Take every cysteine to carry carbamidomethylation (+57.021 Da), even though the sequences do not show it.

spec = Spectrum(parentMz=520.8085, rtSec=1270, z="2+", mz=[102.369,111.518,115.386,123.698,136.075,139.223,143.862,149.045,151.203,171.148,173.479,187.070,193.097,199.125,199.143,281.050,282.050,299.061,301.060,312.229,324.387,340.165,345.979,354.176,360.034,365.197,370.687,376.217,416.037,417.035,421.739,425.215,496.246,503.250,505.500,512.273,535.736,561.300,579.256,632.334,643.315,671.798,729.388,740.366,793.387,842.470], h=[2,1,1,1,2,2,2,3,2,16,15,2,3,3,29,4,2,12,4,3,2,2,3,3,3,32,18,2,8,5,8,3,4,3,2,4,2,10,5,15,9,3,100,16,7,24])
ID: VVLPAGQAASK, very strong, 99%
Mods: none
Formula: C46H81N13O14
Theoretical neutral mass: 1039.6026 Da
Error: -0.1 ppm
Explained intensity: 62%
Backbone bonds with an ion: 5 of 10
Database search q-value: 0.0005
Protein match: 60S ribosomal protein L6 (rpl6, B6K4V2)
Protein's organism: Schizosaccharomyces japonicus
Measured neutral mass: 1039.602 Da
Ions assigned:
m/z 171.148: a2
m/z 199.143: b2
m/z 312.229: b3
m/z 354.176: internal-PAGQ
m/z 365.197: y8^2
m/z 376.217: y4
m/z 421.739: y9^2
m/z 425.215: internal-PAGQA
m/z 496.246: internal-PAGQAA
m/z 561.300: y6
m/z 632.334: y7
m/z 729.388: y8
m/z 842.470: y9

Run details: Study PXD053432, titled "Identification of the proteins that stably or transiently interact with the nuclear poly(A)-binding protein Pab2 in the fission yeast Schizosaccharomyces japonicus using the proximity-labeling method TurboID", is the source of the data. The sample was sourced from Schizosaccharomyces japonicus. Sample details: material: vegetative cells; genotype: parental strain (untagged); treatment: no bait (parental control); extract: streptavidin enrichment of biotinylated proteins. Digest: trypsin. The spectra come from Orbitrap Fusion, and fragmentation was by HCD.